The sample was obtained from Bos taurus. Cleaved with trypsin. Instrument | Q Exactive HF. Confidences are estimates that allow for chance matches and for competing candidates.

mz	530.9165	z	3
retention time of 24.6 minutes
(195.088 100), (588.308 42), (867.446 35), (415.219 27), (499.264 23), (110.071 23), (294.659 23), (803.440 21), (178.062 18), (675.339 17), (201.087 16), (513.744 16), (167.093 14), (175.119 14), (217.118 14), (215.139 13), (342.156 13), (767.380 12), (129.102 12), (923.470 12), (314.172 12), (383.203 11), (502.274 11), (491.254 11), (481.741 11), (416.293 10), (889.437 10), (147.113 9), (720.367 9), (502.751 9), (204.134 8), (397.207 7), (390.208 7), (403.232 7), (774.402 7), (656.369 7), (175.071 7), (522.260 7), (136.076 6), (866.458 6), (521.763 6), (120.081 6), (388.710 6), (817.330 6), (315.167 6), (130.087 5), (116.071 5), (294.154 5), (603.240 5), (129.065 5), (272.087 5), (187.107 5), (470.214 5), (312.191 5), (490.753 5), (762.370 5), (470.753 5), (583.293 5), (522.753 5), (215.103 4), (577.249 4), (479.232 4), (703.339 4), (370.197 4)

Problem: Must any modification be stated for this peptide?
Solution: No reportable modification.

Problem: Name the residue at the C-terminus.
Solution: That is arginine (R).

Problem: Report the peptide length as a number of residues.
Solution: A total of 15 residues.

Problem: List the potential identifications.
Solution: DSSGQQVDVSPTSQR
Certainty: 99%

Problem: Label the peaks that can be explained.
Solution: 175.07 (a2); 175.12 (y1); 272.09 (b3-H2O); 294.66 (y5++); 314.17 (int. VDV); 390.21 (y3); 491.25 (y4); 588.31 (y5); 603.24 (b6); 675.34 (y6); 774.40 (y7); 817.33 (b8); 889.44 (y8)
Looks chimeric with: HGVFVGSAMR/2 at m/z 530.77, with 195.09 (b2); 294.15 (b3); 767.38 (y7); 866.46 (y8); 923.47 (y9)